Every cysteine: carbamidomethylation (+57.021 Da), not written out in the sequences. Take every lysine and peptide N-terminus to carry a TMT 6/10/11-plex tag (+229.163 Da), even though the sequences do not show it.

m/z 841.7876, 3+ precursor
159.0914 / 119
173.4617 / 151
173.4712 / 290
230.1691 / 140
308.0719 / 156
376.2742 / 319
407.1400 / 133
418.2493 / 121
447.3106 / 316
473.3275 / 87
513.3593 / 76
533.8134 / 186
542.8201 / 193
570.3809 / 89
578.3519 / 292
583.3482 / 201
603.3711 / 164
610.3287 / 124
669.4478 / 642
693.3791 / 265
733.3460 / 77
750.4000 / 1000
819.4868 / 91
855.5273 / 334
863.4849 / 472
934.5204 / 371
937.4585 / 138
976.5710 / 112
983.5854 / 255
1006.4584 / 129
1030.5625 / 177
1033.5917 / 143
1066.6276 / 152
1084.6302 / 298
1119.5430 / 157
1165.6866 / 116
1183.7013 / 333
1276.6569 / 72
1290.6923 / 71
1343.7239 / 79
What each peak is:
159.0914	imm W
230.1691	tag ion
308.0719	internal CM(+15.99)
376.2742	y1
407.1400	internal VCM(+15.99)
447.3106	y2
513.3593	b3
570.3809	b4
578.3519	y3
669.4478	b5
693.3791	y4
750.4000	y5
855.5273	b6
863.4849	y6
934.5204	y7
983.5854	b7
1033.5917	y8
1066.6276	b8-H2O
1084.6302	b8
1165.6866	b9-H2O
1183.7013	b9
1276.6569	y10-CH4SO
1343.7239	b10
Proposed sequence: IGLGVWQTVCM(+15.99)VALGDMAK, 0.99
Modifications: oxidation on M11
Precursor mass error: -2.2 ppm
Matched intensity: 71%
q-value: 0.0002
Taxon: Chaetomium thermophilum
Order not fixed by the main ion series: I1-L3

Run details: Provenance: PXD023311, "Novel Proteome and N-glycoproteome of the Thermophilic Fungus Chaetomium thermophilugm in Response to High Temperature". The sample was sourced from Thermochaetoides thermophila. Experimental condition: strain: CGMCC 3.17990; material: mycelium; medium: CCM medium; time: 3 days growth; temperature: 30, 50 and 55 °C mixed in one TMT set; fraction: 14. The peptides come from proteins digested with trypsin. Precursors were fragmented using HCD; instrument: Q Exactive Plus.